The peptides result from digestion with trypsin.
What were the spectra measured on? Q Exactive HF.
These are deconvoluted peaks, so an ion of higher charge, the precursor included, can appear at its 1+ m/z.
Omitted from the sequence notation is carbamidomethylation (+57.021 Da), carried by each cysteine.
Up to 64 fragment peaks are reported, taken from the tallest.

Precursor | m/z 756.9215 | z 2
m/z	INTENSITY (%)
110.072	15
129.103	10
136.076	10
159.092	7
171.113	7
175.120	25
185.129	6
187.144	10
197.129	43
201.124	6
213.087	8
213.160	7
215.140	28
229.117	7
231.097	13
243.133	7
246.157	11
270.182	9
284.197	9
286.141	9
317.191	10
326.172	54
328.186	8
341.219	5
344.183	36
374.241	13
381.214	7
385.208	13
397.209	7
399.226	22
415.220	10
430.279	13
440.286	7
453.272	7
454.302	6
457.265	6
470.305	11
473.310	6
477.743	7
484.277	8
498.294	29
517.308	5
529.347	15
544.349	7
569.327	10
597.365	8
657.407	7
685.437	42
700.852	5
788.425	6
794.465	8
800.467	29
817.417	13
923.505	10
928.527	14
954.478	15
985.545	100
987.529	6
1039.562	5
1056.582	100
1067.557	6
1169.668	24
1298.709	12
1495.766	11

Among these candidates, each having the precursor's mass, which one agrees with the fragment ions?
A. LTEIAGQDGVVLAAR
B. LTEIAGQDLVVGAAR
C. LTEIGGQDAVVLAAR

Option A.

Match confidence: confident
Assignments: 1056.582 -> y11, 985.545 -> y10, 326.172 -> b3-H2O, 197.129 -> b2-H2O, 685.437 -> y7, 344.183 -> b3, 800.467 -> y8, 215.140 -> b2, 175.120 -> y1, 1169.668 -> y12, 529.347 -> y5, 928.527 -> y9, 430.279 -> y4, 231.097 -> internal TE, 1298.709 -> y13, 246.157 -> y2, 187.144 -> a2, 317.191 -> y3, 415.220 -> internal TEIA, 284.197 -> internal VLA, 213.087 -> internal TE-H2O, 213.160 -> internal VL, 243.133 -> internal EI, 457.265 -> b4, 185.129 -> internal IA, 1039.562 -> y11-NH3